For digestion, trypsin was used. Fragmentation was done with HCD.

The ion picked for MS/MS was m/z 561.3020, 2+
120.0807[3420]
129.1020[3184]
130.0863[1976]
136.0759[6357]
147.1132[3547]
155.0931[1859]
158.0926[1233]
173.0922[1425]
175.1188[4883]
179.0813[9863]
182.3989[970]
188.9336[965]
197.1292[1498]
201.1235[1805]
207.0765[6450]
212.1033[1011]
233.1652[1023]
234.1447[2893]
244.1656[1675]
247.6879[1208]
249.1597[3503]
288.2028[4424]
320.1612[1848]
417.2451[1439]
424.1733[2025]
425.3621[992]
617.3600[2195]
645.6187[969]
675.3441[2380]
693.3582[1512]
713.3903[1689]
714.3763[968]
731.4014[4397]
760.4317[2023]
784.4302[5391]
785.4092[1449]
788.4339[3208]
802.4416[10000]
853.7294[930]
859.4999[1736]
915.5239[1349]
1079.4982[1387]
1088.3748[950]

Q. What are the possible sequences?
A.
1. (carb)-YIANTVELR (0.99)

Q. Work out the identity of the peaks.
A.
| m/z | ion |
|---|---|
| 175.1188 | y1 |
| 288.2028 | y2 |
| 417.2451 | y3 |
| 617.3600 | y5 |
| 731.4014 | y6 |
| 802.4416 | y7 |
| 915.5239 | y8 |
| 207.0765 | b1 |
| 320.1612 | b2 |
| 158.0926 | y1-NH3 |
| 713.3903 | y6-H2O |
| 714.3763 | y6-NH3 |
| 784.4302 | y7-H2O |
| 785.4092 | y7-NH3 |
| 179.0813 | a1 |
| 201.1235 | internal TV |
| 136.0759 | imm Y |

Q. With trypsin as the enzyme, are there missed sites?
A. It has none.

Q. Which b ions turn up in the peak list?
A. b1 and b2.

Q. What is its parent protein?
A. Dolichyl-diphosphooligosaccharide--protein glycosyltransferase subunit 2 (RPN2, P04844), residues 358 to 366.